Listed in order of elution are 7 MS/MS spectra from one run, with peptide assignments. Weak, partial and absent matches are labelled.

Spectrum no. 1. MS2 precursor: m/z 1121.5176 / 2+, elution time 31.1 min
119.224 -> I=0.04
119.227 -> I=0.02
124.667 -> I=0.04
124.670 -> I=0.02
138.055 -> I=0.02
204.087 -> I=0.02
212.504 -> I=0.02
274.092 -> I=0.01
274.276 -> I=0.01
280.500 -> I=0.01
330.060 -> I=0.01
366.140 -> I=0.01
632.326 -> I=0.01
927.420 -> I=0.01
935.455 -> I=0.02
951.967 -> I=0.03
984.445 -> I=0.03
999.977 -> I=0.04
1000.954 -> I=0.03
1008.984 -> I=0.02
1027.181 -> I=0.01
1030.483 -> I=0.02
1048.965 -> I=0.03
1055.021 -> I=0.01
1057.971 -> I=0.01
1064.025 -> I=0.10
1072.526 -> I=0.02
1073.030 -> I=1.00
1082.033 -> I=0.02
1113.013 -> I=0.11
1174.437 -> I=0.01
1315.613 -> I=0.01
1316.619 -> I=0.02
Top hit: IESQTQEEVRDS[Phospho]KENIEK, 60% / something else, 40%
Observed mass: 2241.021 Da
Fragment ions: y5 632.326, y7 927.420, precursor-H3PO4 2+ 1072.526, precursor-NH3 2+ 1113.013, b11 1315.613, b11 M+1 1316.619

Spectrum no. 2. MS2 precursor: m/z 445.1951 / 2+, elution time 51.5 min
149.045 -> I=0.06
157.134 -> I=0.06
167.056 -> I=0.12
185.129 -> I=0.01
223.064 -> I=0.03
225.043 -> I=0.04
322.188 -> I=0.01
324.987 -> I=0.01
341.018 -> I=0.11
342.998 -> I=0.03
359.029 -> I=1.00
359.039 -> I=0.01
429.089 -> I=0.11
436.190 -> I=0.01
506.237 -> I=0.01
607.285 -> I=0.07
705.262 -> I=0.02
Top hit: ALTDS[Phospho]FR, 50% / ALT[Phospho]DSFR, 40%
The doubt is over which residue is modified.
Protein match: Sorcin (SRI, P30626)
Taxon: Homo sapiens
Observed mass: 888.376 Da
Fragment ions under the best match: a2 157.134, b2 185.129, y2 322.188, precursor-H2O 2+ 436.190, y4-H3PO4 506.237, y5-H3PO4 607.285, y5 705.262

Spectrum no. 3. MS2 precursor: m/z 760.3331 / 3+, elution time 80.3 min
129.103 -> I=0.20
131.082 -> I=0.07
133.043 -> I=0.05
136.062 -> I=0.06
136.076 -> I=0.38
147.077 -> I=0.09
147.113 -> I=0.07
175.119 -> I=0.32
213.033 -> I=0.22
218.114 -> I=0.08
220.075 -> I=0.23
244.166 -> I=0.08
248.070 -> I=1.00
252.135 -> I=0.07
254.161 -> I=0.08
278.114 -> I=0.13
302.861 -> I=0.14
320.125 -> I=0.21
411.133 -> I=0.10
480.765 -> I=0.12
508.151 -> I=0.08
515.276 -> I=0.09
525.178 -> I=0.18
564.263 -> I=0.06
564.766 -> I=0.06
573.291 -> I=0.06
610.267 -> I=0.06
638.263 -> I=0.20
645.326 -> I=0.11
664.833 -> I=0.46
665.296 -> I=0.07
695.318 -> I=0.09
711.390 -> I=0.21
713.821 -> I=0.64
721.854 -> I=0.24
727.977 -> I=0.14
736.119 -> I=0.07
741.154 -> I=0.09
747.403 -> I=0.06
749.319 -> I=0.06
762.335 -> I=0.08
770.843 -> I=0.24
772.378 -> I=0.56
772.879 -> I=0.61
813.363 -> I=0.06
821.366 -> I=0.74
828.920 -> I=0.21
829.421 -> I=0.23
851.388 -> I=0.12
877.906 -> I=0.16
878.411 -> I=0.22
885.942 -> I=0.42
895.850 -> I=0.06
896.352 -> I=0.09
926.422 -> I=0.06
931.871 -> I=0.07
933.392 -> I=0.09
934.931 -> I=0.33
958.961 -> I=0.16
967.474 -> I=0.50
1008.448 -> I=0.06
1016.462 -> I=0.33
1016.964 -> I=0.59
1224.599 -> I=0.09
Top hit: SC[Carbamidomethyl]YNLTNPSDS[Phospho]GRGSSLLDR, 95%
Share of listed intensity explained: 77%
Protein match: Tetratricopeptide repeat protein 7B (TTC7B, Q86TV6)
Taxon: Homo sapiens
Observed mass: 2277.977 Da
Residues the ladder does not order: S1-C2, S9-D10, G12-R13, G14-D19
Fragment ions: immonium C(cam) 133.043, immonium Y 136.076, y1 175.119, a2 220.075, b2 248.070, internal YN 278.114, b3 411.133, y9 2+ 480.765, b4-NH3 508.151, y10-H3PO4 2+ 515.276, b4 525.178, y10 2+ 564.263, y10 2+ M+1 564.766, a5 610.267, b5 638.263, y13-H3PO4 2+ 664.833, y12 2+ 665.296, y13 2+ 713.821, y14-H3PO4 2+ 721.854, y7 747.403, y14-NH3 2+ 762.335, y14 2+ 770.843, y15-H3PO4 2+ 772.378, y15-H3PO4 2+ M+1 772.879, y15 2+ 821.366, y16-H3PO4 2+ 828.920, y16-H3PO4 2+ M+1 829.421, y16 2+ 877.906, y16 2+ M+1 878.411, y17-H3PO4 2+ 885.942, y17-NH3 2+ 926.422, y17 2+ 934.931, y18-H3PO4 2+ 967.474, y18 2+ 1016.462, y18 2+ M+1 1016.964

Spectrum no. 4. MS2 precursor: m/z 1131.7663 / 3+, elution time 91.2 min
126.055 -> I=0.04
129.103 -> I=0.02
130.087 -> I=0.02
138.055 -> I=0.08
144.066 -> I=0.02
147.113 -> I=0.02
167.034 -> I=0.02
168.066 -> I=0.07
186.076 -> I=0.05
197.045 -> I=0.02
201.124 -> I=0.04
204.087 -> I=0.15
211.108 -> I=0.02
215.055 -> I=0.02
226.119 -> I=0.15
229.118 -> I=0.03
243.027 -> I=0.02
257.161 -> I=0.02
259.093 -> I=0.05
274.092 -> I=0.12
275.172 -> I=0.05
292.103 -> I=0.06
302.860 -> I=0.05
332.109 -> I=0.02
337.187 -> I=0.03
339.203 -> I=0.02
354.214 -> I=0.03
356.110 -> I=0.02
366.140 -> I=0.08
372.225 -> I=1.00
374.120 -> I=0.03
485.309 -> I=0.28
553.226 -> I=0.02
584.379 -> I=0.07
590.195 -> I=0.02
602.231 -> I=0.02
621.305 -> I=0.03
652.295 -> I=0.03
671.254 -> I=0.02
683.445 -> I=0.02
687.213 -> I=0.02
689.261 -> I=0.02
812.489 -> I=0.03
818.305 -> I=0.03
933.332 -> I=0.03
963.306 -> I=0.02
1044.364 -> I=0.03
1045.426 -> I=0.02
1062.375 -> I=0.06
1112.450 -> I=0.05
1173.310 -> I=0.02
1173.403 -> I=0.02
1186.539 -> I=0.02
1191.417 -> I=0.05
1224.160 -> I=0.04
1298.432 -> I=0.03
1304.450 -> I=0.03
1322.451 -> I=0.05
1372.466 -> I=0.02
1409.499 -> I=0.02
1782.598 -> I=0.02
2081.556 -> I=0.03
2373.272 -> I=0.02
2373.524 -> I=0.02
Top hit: EVEEDSEDEEMSEDEEDDSS[Phospho]GEEVVIPQK, 55% / EVEEDSEDEEMSEDEEDDS[Phospho]SGEEVVIPQK, 45%
The doubt is over which residue is modified.
Protein match: Nucleolin (NCL, P19338)
Taxon: Homo sapiens
Observed mass: 3392.277 Da
Fragment ions under the best match: y1-H2O 129.103, y1-NH3 130.087, y1 147.113, a2 201.124, b2-H2O 211.108, internal PQ 226.119, b2 229.118, y2-H2O 257.161, internal EE 259.093, y2 275.172, internal EDS 332.109, internal IPQ 339.203, y3-H2O 354.214, internal EED-H2O 356.110, y3 372.225, internal EED 374.120, y4 485.309, y5 584.379, b5 602.231, b6-H2O 671.254, y6 683.445, b6 689.261, y7 812.489, b7 818.305, b8 933.332, b9-H2O 1044.364, b9 1062.375, b10-H2O 1173.403, b10 1191.417, b11-H2O 1304.450, b11 1322.451, b12 1409.499, b15 1782.598

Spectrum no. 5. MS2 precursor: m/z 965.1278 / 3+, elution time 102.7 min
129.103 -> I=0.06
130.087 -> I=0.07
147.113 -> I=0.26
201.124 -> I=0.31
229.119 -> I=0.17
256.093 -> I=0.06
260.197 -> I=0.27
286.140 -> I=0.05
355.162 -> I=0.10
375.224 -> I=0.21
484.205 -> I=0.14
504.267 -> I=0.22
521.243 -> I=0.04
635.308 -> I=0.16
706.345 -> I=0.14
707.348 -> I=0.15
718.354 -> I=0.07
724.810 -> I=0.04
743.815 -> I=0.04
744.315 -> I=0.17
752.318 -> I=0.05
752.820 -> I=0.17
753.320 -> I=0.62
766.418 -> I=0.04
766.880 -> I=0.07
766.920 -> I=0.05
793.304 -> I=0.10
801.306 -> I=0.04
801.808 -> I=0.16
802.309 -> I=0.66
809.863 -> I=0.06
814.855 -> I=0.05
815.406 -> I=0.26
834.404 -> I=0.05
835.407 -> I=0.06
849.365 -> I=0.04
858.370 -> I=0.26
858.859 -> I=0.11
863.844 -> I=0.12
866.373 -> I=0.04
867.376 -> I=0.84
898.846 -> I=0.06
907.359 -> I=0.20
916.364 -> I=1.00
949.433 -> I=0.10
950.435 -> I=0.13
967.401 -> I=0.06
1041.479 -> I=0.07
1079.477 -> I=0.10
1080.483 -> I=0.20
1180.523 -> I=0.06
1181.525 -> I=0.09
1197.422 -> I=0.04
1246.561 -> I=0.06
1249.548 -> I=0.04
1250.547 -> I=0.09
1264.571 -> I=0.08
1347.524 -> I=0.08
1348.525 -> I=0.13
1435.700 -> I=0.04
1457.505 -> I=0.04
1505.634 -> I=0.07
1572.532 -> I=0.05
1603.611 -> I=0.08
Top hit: EVHDELEDLPSPPPPLSPPPTTS[Phospho]PHK, 70% / EVHDELEDLPSPPPPLSPPPTT[Phospho]SPHK, 10% / EVHDELEDLPSPPPPLSPPPT[Phospho]TSPHK, 10%
The doubt is over which residue is modified.
Protein match: Gephyrin (GPHN, Q9NQX3)
Taxon: Homo sapiens
Observed mass: 2892.362 Da
Fragment ions under the best match: y1-H2O 129.103, y1-NH3 130.087, y1 147.113, a2 201.124, b2 229.119, b8 2+ 484.205, y9 2+ 521.243, y13 2+ 718.354, y15-H3PO4 2+ 766.418, y14 2+ 766.880, y15-H3PO4 2+ M+1 766.920, y15 2+ 815.406, b8 967.401, y9 1041.479, b9 1080.483, b11-H2O 1246.561, b11 1264.571, y13 1435.700

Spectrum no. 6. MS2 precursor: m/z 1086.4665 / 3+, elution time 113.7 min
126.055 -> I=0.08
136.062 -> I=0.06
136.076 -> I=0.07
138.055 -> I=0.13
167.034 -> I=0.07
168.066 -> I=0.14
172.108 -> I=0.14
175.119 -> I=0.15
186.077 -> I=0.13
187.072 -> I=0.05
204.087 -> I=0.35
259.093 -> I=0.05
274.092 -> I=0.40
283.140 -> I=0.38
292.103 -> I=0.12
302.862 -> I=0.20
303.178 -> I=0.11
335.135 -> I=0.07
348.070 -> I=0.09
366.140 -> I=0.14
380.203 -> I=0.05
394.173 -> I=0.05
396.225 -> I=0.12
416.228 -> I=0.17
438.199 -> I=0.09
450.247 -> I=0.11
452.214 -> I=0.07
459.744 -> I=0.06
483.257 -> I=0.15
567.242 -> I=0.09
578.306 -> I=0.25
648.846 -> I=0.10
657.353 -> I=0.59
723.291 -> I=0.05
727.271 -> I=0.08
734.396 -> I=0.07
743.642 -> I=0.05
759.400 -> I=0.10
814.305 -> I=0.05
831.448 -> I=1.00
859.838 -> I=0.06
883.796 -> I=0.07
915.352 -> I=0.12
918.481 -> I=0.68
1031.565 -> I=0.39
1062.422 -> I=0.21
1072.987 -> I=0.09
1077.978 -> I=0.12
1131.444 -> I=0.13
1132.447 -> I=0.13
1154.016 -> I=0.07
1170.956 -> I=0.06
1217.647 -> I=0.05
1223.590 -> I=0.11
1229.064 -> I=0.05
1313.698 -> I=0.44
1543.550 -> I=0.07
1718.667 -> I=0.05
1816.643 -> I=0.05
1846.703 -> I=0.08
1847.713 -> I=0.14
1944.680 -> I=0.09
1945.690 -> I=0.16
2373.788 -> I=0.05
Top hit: DPPQEC[Carbamidomethyl]STFS[Phospho]PTDSGEEPGQLSPGVQFQR, 65% / DPPQEC[Carbamidomethyl]STFSPTDS[Phospho]GEEPGQLSPGVQFQR, 20% / DPPQEC[Carbamidomethyl]STFSPT[Phospho]DSGEEPGQLSPGVQFQR, 10%
The doubt is over which residue is modified.
Protein match: Cyclin-dependent kinase 18 (CDK18, Q07002)
Taxon: Homo sapiens
Observed mass: 3256.378 Da
Fragment ions under the best match: y1 175.119, internal GE 187.072, internal EE 259.093, internal PGQ 283.140, y2 303.178, internal PGQL 396.225, y7 2+ 416.228, b4 438.199, y3 450.247, internal PPQE 452.214, y8 2+ 459.744, internal PGQLS 483.257, b5 567.242, y4 578.306, y12-NH3 2+ 648.846, y12 2+ 657.353, b6 727.271, y6 734.396, b7 814.305, y7 831.448, b8 915.352, y8 918.481, y9 1031.565, b9 1062.422, b10-H3PO4 1131.444, b10-H3PO4 M+1 1132.447, y12 1313.698, b17-H3PO4 1846.703, b17-H3PO4 M+1 1847.713, b17 1944.680, b17 M+1 1945.690

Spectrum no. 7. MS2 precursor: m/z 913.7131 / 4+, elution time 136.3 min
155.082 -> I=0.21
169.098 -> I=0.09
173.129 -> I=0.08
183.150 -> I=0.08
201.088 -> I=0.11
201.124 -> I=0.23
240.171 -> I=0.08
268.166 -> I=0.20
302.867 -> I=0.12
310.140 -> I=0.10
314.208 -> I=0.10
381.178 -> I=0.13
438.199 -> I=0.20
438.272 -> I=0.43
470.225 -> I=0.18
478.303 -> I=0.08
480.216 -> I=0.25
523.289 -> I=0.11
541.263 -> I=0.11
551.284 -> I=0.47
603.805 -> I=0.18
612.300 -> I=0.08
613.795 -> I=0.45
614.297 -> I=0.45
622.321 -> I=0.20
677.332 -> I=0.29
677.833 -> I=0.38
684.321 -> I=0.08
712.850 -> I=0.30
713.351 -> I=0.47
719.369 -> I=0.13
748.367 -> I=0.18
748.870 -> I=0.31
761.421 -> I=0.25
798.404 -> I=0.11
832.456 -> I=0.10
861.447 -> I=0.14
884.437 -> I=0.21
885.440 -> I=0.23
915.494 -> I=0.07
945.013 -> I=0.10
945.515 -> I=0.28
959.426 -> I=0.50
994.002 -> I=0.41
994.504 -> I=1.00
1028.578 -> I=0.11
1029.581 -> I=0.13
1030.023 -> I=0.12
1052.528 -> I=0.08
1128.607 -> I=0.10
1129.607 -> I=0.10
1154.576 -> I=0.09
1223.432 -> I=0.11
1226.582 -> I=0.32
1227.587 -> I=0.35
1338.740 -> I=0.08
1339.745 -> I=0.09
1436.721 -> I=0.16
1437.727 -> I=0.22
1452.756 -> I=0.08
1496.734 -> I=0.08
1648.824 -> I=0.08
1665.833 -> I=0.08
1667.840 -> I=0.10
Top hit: TVLGPDTAEPATAEAAVAPPDAGLPLPGLPAEGS[Phospho]PPPK, 60% / something else, 40%
Observed mass: 3650.823 Da
Fragment ions: a2 173.129, b2 201.124, internal LGP 268.166, internal PPD 310.140, b3 314.208, internal APPD 381.178, internal PPDAG 438.199, y4 438.272, internal PATAE 470.225, internal PLPGL 478.303, y9 2+ 480.216, internal PATAEA 541.263, internal PPDAGL 551.284, y12 2+ 613.795, y12 2+ M+1 614.297, y9-H3PO4 861.447, b9 884.437, b9 M+1 885.440, y20-H3PO4 2+ 945.013, y9 959.426, y20 2+ 994.002, b11 1052.528, y12-H3PO4 1128.607, y12-H3PO4 M+1 1129.607, y12 1226.582, y12 M+1 1227.587, y14-H3PO4 1338.740, y14-H3PO4 M+1 1339.745, y14 1436.721, y14 M+1 1437.727, b18 1665.833

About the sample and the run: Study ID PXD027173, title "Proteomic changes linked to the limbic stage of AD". The sample derives from Homo sapiens. Postmortem brain regions affected in the limbic stage of Alzheimer's disease (Braak III-IV) were compared with control brains by global proteomics, acetylation stoichiometry and phosphoproteomics. The regions are total hippocampus, CA1, entorhinal cortex and perirhinal cortex. Only 7 runs are deposited here, all from Alzheimer's disease tissue, mostly phosphoproteome runs. Conditions of this sample: material: brain tissue, entorhinal cortex; clinical group: Alzheimer's disease (Braak stage III-IV); extract: Fe(III)-IMAC phosphopeptide enrichment. Proteins were proteolysed with trypsin. Spectra from Q Exactive HF, fragmentation method HCD.